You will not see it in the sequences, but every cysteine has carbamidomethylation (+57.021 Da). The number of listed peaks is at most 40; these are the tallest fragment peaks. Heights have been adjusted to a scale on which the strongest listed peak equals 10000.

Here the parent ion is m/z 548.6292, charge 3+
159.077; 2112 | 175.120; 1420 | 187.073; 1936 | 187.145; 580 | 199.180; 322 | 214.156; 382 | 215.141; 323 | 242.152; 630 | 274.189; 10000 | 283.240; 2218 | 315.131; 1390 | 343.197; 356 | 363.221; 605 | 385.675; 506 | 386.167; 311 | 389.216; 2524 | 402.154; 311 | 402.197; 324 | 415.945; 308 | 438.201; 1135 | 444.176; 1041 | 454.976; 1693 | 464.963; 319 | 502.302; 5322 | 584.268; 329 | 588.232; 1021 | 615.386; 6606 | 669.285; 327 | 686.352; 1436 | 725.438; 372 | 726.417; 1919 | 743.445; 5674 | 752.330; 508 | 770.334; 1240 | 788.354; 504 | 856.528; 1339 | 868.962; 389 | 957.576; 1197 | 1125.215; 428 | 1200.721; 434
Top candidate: DAQEGSVTLQILDVR
Confidence: 99%
Modified residues: none
Precursor mass error: +8.0 ppm
From protein: Erythroid membrane-associated protein (ERMAP, Q96PL5)
Position in protein: 103-117
Taxon: Homo sapiens
Measured neutral mass: 1642.866 Da
Matched peaks:
159.077,a2
175.120,y1
187.073,b2
187.145,int. TL-CO
214.156,int. LQ-CO
215.141,int. TL
242.152,int. LQ
274.189,y2
315.131,b3
343.197,int. TLQ
363.221,y6-H2O^2
386.167,int. AQEG
389.216,y3
444.176,b4
502.302,y4
588.232,b6
615.386,y5
669.285,b7-H2O
725.438,y6-H2O
726.417,y6-NH3
743.445,y6
770.334,b8-H2O
788.354,b8
856.528,y7
957.576,y8

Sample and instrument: Taxon: Homo sapiens. Cleaved with trypsin. The fragmentation method was HCD.